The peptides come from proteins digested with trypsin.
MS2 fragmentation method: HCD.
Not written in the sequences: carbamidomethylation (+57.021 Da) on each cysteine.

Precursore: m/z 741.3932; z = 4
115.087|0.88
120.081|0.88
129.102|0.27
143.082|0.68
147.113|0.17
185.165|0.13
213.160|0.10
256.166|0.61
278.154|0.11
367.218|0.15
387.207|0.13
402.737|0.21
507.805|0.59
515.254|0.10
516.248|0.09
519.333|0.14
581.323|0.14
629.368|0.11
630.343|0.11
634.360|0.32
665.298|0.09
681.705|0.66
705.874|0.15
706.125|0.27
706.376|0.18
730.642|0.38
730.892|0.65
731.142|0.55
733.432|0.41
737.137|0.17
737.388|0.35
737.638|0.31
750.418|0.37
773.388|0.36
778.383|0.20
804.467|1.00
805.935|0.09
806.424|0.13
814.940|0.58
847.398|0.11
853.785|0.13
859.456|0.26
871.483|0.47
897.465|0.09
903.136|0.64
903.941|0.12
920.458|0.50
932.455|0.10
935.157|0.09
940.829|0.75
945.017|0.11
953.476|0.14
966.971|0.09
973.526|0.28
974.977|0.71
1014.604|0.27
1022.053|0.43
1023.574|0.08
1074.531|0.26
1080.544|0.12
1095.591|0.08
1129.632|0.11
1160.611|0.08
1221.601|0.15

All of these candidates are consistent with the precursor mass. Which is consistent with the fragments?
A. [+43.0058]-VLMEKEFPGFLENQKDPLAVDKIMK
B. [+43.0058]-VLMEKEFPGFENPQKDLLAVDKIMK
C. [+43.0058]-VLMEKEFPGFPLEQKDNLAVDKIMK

Result: A, [+43.0058]-VLMEKEFPGFLENQKDPLAVDKIMK. Matched fragment ions of the b and y series: 34 for A, 28 for B and 27 for C.

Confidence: 99%
Fragment matches: 115.087 = a1, 120.081 = imm. F, 129.102 = y1-H2O, 143.082 = b1, 147.113 = y1, 256.166 = b2, 278.154 = y2, 367.218 = y6(2+), 387.207 = b3, 402.737 = y7(2+), 507.805 = y9(2+), 516.248 = b4, 519.333 = y4, 581.323 = y15(3+), 629.368 = y11(2+), 630.343 = y16(3+), 634.360 = y5, 681.705 = y18(3+), 705.874 = y24(4+), 706.125 = y24(4+)+i, 706.376 = y24(4+)+2i, 733.432 = y6, 737.137 = precursor-NH3(4+), 737.388 = precursor-NH3(4+)+i, 737.638 = precursor-NH3(4+)+2i, 750.418 = y13(2+), 773.388 = b6, 804.467 = y7, 805.935 = y14-H2O(2+), 806.424 = y14-NH3(2+), 814.940 = y14(2+), 859.456 = y22(3+), 871.483 = y15(2+), 903.136 = y23(3+), 920.458 = b7, 940.829 = y24(3+), 945.017 = y16(2+), 973.526 = y17(2+), 974.977 = b16(2+), 1014.604 = y9, 1022.053 = y18(2+), 1074.531 = b9, 1095.591 = y19(2+), 1129.632 = y10, 1221.601 = b10